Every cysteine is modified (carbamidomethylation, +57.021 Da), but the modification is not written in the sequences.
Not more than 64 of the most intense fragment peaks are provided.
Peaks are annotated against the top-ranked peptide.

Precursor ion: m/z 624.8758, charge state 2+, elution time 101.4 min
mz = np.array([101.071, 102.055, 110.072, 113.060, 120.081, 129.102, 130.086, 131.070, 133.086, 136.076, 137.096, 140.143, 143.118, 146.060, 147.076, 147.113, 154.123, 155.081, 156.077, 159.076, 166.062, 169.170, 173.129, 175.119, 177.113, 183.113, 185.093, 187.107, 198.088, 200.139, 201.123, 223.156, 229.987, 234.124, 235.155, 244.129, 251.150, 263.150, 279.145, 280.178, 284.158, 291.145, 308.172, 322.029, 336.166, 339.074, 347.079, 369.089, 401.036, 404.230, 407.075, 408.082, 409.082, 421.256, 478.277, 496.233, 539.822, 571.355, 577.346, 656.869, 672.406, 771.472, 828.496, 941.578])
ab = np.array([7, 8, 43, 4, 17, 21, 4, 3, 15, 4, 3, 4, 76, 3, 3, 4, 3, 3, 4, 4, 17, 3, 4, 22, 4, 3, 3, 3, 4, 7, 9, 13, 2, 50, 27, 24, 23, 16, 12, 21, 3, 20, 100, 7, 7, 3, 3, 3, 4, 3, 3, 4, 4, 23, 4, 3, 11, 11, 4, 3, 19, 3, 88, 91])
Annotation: 110.072: immonium H; 143.118: a2; 173.129: internal-VT-CO; 175.119: y1; 183.113: internal-VT-H2O; 185.093: internal-PS; 187.107: internal-SV; 201.123: internal-VT; 223.156: internal-LH-CO; 251.150: internal-LH; 280.178: a3; 284.158: internal-PSV; 308.172: b3; 421.256: b4; 478.277: b5; 539.822: y10²⁺; 571.355: y5; 577.346: b6; 672.406: y6; 771.472: y7; 828.496: y8; 941.578: y9
Shortlist:
1) GLHLGVTPSVIR - 99%
Elemental formula: C56H97N17O15
Calculated mass: 1247.7350 Da
Intensity explained: 62%
Bond coverage: 7 of 11
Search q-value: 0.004
Protein: Tripeptidyl-peptidase 1 (TPP1, O14773)
Protein positions: 195-206
Organism: Homo sapiens
Specificity: one end was not made by the enzyme
Order not shown by the fragments: G1-L2, P8-I11

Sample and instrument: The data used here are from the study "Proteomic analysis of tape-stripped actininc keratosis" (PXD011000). The origin of the sample is Homo sapiens. Recorded for this sample: material: skin stratum corneum (tape strip); clinical group: normal skin. Protein cleavage by trypsin. Spectra from Q Exactive, fragmentation method HCD.